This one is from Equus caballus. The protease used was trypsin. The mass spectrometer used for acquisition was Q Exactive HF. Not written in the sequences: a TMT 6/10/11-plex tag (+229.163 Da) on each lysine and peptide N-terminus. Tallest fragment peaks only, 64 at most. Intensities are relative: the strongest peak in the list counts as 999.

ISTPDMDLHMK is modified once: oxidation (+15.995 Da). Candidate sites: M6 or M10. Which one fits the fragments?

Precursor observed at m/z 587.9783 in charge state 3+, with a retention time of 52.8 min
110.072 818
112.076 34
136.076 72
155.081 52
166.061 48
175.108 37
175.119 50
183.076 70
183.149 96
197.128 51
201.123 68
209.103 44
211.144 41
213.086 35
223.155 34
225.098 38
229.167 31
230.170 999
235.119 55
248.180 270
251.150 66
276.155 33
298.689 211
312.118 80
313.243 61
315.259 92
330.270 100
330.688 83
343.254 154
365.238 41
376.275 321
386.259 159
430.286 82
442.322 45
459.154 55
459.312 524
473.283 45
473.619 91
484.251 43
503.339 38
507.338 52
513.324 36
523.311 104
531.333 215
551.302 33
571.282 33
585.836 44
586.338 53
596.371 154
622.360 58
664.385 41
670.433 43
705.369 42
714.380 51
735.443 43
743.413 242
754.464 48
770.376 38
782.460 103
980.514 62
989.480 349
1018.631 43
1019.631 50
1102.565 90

y(2) at 523.311, b(7) at 989.480 and b(8) at 1102.565 can be matched with the modification on M10, but not with it on M6. The answer is M10, corresponding to ISTPDMDLHM[Oxidation]K.

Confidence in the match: 99%
Explained peaks:
  230.170 whole tag
  110.072 imm(H)
  459.312 y(2)-CH4SO
  989.480 b(7)
  376.275 y(1)
  743.413 b(5)
  531.333 b(3)
  298.689 y(3)-CH4SO(2+)
  596.371 y(3)-CH4SO
  343.254 b(1)
  523.311 y(2)
  315.259 a(1)
  1102.565 b(8)
  330.688 y(3)(2+)
  430.286 b(2)
  459.154 PDMD internal
  503.339 a(3)
  513.324 b(3)-H2O